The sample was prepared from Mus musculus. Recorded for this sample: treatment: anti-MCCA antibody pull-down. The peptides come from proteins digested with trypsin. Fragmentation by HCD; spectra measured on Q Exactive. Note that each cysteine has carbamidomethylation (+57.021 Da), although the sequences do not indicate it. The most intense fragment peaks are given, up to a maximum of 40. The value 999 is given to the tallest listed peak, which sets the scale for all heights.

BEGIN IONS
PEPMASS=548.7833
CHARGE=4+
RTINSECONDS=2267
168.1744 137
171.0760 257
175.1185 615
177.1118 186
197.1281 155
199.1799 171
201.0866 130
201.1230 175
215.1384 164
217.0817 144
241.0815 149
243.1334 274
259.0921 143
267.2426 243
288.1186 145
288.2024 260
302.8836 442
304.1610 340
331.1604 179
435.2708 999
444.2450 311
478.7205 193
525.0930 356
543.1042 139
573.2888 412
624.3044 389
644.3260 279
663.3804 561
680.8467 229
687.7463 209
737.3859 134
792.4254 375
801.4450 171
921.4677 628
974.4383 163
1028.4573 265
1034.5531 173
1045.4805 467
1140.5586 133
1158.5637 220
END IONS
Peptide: KSDLEANSEALIQ(+0.98)EIDFLR (highly likely, 90%)
Modified residues: deamidation on Q13; Formula: C95H154N24O35; Error: +1.5 ppm; Bonds covered: 13 of 18; Measured neutral mass: 2191.104 Da
Peaks accounted for:
  435.2708 y3
  921.4677 y7
  175.1185 y1
  663.3804 y5
  1045.4805 b10
  573.2888 b5
  792.4254 y6
  444.2450 b4
  644.3260 b6
  243.1334 internal LE
  1028.4573 b10-17
  288.2024 y2
  1158.5637 b11
  478.7205 b9-18^2+
  331.1604 b3
  1034.5531 y8
  215.1384 internal LE-28
  974.4383 b9
  241.0815 internal Q(+0.98)E-18
  288.1186 internal SEA
  217.0817 internal SE
  259.0921 internal Q(+0.98)E
  1140.5586 b11-18
  201.0866 internal EA